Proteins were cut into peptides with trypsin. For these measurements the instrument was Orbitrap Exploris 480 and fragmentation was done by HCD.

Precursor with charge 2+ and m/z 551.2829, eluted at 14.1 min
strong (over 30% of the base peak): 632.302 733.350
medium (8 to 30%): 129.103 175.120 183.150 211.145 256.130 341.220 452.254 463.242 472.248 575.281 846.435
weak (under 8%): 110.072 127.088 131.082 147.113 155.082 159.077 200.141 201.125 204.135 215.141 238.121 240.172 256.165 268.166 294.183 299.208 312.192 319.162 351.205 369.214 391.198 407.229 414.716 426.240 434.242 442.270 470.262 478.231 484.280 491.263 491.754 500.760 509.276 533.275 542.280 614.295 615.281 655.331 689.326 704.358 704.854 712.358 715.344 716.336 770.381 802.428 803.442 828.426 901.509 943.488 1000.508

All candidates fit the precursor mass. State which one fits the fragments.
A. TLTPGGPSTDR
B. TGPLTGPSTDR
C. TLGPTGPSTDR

B, TGPLTGPSTDR.

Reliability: 0.99
Annotation: 175.12 y1; 391.20 y3; 478.23 y4; 575.28 y5; 632.30 y6; 733.35 y7; 846.44 y8; 943.49 y9; 472.25 y9^2+; 1000.51 y10; 500.76 y10^2+; 159.08 b2; 256.13 b3; 369.21 b4; 470.26 b5; 614.30 y6-H2O; 615.28 y6-NH3; 715.34 y7-H2O; 828.43 y8-H2O; 414.72 y8-H2O^2+; 463.24 y9-H2O^2+; 491.75 y10-H2O^2+; 238.12 b3-H2O; 351.21 b4-H2O; 452.25 b5-H2O; 509.28 b6-H2O; 131.08 a2; 341.22 a4; 442.27 a5; 542.28 p-H2O^2+; 127.09 internal-GP-CO; 155.08 internal-GP; 183.15 internal-PL-CO; 211.15 internal-PL; 215.14 internal-LT; 268.17 internal-GPL; 294.18 internal-PLT-H2O; 312.19 internal-PLT